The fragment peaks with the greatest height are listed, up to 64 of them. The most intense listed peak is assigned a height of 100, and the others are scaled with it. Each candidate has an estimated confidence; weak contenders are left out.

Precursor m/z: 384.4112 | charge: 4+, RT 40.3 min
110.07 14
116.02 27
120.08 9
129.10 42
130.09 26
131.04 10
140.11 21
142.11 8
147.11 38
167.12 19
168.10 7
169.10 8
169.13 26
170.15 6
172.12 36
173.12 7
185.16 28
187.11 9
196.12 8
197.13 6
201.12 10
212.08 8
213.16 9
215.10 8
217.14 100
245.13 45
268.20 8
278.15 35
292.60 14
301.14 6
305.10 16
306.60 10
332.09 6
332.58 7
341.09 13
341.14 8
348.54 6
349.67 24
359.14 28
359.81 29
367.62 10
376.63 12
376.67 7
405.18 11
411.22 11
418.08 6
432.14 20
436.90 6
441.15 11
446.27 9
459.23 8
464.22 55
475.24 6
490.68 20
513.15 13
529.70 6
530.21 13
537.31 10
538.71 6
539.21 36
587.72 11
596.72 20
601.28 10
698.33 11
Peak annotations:
110.07 immonium H
129.10 y1-H2O
130.09 y1-NH3
147.11 y1
217.14 a2
245.13 b2
278.15 y2
301.14 y5^2
349.67 y6^2
411.22 int. VDPV
459.23 b4
464.22 y4
529.70 y9-H2O^2
538.71 y9^2
601.28 y5
698.33 y6
Peptide: MIVDPVEPHGEMK + an iron(III) ion in place of three protons (+52.911 Da) (site open)
Est. probability: 90%
Protein match: Transcription intermediary factor 1-beta (TRIM28, Q13263)
Protein's organism: Homo sapiens

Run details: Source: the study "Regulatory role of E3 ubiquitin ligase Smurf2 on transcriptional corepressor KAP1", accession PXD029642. Organism of origin: Homo sapiens. Conditions of this sample: strain: HEK293T; material: cells; genotype: FLAG-KAP1 overexpression. The peptides come from proteins digested with trypsin. Measured on Q Exactive (HCD).